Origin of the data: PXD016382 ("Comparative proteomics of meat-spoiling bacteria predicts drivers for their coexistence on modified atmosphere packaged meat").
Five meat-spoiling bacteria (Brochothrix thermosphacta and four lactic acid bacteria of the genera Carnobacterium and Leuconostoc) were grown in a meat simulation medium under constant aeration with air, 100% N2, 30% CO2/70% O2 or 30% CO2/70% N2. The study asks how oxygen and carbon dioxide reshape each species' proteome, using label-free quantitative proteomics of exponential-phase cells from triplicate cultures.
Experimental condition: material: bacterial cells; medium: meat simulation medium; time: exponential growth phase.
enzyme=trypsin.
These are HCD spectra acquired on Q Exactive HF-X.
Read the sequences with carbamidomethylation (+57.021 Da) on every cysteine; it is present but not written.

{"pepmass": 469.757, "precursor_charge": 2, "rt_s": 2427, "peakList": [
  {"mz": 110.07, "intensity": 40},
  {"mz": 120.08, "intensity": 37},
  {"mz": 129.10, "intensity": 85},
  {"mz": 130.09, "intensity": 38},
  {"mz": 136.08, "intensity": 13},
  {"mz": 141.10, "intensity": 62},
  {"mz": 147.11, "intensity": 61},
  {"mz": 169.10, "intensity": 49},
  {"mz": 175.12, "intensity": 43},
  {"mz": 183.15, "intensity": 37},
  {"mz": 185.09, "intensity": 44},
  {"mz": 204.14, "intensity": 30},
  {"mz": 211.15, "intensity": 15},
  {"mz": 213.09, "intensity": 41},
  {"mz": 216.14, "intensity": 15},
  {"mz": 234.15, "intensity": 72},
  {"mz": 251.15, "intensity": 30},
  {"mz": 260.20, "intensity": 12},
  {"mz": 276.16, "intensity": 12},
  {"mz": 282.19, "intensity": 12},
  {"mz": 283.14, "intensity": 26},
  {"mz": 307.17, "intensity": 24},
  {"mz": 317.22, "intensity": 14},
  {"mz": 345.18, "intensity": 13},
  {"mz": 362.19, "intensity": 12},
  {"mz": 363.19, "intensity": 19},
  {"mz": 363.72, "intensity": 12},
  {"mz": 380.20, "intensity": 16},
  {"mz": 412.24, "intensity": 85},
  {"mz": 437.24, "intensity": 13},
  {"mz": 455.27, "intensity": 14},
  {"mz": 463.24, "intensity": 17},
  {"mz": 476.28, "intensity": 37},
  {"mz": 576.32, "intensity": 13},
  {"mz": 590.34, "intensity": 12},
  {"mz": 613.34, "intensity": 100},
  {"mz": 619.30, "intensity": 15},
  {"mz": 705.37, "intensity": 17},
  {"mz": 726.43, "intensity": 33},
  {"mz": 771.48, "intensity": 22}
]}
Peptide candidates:
- DPIHLESK, 99%
Mods: none | Elemental formula: C41H67N11O14 | Calculated monoisotopic mass: 937.4869 Da | Source protein: Metal ABC transporter substrate-binding protein (BTBSAS_40079, A0A1D2LM45) | Position in protein: 131-138 | Organism: Brochothrix thermosphacta | Neutral mass: 937.499 Da | Cleavage: one end was not made by the enzyme | Stretches of unproven order: none
Ions assigned: imm H = 110.07, y1-H2O = 129.10, y1-NH3 = 130.09, y1 = 147.11, internal PI-CO = 183.15, a2 = 185.09, internal PI = 211.15, b2 = 213.09, y2-H2O = 216.14, y2 = 234.15, internal IH = 251.15, y5 2+ = 307.17, y3-H2O = 345.18, internal HLE-H2O = 362.19, y3 = 363.19, y6 2+ = 363.72, internal HLE = 380.20, y7 2+ = 412.24, b4 = 463.24, y4 = 476.28, b5 = 576.32, internal PIHLE = 590.34, y5 = 613.34, b6 = 705.37, y6 = 726.43